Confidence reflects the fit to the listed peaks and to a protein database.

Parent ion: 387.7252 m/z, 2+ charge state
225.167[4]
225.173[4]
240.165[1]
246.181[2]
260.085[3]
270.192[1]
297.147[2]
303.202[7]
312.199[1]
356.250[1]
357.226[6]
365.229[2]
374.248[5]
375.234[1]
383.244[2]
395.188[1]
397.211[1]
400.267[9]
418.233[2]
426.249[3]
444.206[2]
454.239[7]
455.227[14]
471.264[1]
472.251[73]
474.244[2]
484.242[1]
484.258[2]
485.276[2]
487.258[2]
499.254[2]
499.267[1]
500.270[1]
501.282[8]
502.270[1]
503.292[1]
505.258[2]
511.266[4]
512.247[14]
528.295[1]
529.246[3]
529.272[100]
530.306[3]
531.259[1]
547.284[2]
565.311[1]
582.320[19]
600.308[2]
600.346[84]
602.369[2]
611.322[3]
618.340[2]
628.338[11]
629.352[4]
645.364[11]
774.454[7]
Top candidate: RISDGVK
Estimated probability: 0.99
Mods: none; Intensity explained: 74%; Bond coverage: 6 of 6; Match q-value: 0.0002; Source protein: Elongation factor P (efp, B8H1A0); Residues: 44-50; Species: Caulobacter vibrioides; Observed mass: 773.436 Da; Order not fixed by the main ion series: none
Peak labels: y2 = 246.181, y3 = 303.202, y4 = 418.233, y5 = 505.258, y6 = 618.340, b2 = 270.192, b3 = 357.226, b4 = 472.251, b5 = 529.272, b6 = 628.338, y5-H2O = 487.258, b4-H2O = 454.239, b4-NH3 = 455.227, b5-H2O = 511.266, b5-NH3 = 512.247, b6-NH3 = 611.322, a6 = 600.346, int(SDG) = 260.085

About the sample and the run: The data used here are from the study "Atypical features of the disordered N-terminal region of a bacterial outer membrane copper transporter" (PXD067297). The sample is from Caulobacter vibrioides NA1000. Digestion was done with trypsin. The peptides were measured on timsTOF Pro.